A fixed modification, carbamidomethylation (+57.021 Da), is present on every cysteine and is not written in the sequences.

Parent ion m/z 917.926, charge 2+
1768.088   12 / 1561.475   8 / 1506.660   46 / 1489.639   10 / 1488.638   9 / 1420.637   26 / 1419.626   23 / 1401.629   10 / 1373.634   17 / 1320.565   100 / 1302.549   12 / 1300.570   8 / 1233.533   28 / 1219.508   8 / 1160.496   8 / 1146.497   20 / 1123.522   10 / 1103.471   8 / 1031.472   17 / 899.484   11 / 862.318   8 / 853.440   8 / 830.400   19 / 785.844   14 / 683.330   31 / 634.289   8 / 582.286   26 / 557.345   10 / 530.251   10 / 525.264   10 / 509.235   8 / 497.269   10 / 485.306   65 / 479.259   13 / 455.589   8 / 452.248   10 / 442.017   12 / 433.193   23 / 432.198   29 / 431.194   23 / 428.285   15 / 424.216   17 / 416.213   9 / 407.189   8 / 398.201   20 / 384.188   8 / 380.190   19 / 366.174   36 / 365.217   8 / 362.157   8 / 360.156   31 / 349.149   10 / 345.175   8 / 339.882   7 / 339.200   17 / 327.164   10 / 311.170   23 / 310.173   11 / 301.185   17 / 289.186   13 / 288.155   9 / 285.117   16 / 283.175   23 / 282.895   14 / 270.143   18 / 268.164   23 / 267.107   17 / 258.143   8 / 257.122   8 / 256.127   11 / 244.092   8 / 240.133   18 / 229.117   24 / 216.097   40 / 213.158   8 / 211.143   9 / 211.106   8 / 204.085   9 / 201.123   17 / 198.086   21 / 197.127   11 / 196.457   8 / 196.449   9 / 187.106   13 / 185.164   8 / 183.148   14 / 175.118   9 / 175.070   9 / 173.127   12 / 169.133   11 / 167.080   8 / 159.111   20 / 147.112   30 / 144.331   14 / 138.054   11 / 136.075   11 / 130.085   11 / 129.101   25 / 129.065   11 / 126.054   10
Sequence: AGSLSVSSDNSFTGTNYK
Confidence in the match: 99%
Alternatives: none
Modified residues: none; Explained intensity: 44%; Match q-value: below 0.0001; Protein: Eukaryotic translation initiation factor 2-alpha kinase 2 (A0A671VI25); Position in protein: 192-209; Neutral mass: 1833.837 Da; Stretches of unproven order: A1-G2, N10-S11
Ion assignments:
ion	m/z
y1 +K	147.112
y2 +Y	310.173
y3 +N	424.216
y4 +T	525.264
y5 +G	582.286
y6 +T	683.330
y7 +F	830.400
y9 +NS	1031.472
y10 +D	1146.497
y11 +S	1233.533
y12 +S	1320.565
y13 +V	1419.626
y14 +S	1506.660
b2 +AG	129.065
b3 +S	216.097
b5 +LS	416.213
y1-H2O	129.101
y1-NH3	130.085
y3-NH3	407.189
y12-H2O	1302.549
y13-H2O	1401.629
y14-H2O	1488.638
y14-NH3	1489.639
b3-H2O	198.086
b4-H2O	311.170
b5-H2O	398.201
b6-H2O	497.269
int GSL-H2O	240.133
int GSL	258.143
int SLS-H2O	270.143
int SLS	288.155
int GSLS	345.175
int NSF	349.149
immonium Y	136.075
y13 iso1	1420.637

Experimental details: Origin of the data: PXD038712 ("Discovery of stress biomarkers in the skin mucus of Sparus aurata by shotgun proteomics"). Sample from Sparus aurata. Conditions of this sample: material: skin mucus; treatment: hypoxia. Cleaved with trypsin. Source instrument: Q Exactive.